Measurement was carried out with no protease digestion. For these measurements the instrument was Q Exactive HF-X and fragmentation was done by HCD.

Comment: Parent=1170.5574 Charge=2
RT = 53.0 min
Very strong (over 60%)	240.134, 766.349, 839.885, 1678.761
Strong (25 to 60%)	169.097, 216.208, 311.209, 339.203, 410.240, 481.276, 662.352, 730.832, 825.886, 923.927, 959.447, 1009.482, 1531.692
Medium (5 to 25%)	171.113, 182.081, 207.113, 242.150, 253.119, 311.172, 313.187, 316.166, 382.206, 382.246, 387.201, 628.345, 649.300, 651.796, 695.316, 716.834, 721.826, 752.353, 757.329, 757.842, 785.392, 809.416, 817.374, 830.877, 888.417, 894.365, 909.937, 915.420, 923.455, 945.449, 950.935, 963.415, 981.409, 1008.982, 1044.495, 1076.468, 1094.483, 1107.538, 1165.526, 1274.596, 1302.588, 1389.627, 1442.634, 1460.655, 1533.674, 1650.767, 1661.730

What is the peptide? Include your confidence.
YASSYNAHSIAHSAAFPAAVAAY
Match confidence: 0.99

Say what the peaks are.
182.081 → y(1)
253.119 → y(2)
662.352 → y(7)
809.416 → y(8)
894.365 → b(8)
981.409 → b(9)
1094.483 → b(10)
1165.526 → b(11)
1302.588 → b(12)
651.796 → b(12)^2
1389.627 → b(13)
695.316 → b(13)^2
1460.655 → b(14)
730.832 → b(14)^2
1531.692 → b(15)
766.349 → b(15)^2
1678.761 → b(16)
839.885 → b(16)^2
888.417 → b(17)^2
923.927 → b(18)^2
959.447 → b(19)^2
1008.982 → b(20)^2
1044.495 → b(21)^2
1442.634 → b(14)-H2O
721.826 → b(14)-H2O^2
757.842 → b(15)-NH3^2
1661.730 → b(16)-NH3
830.877 → b(16)-H2O^2
915.420 → b(18)-NH3^2
950.935 → b(19)-NH3^2
207.113 → a(2)
1274.596 → a(12)
1650.767 → a(16)
169.097 → PA internal
171.113 → AV internal
240.134 → PAA internal
242.150 → AAV internal
313.187 → AAVA internal
316.166 → AFP internal
339.203 → PAAV internal
387.201 → AAFP internal
410.240 → PAAVA internal
481.276 → PAAVAA internal
1009.482 → b(20)^2 isotope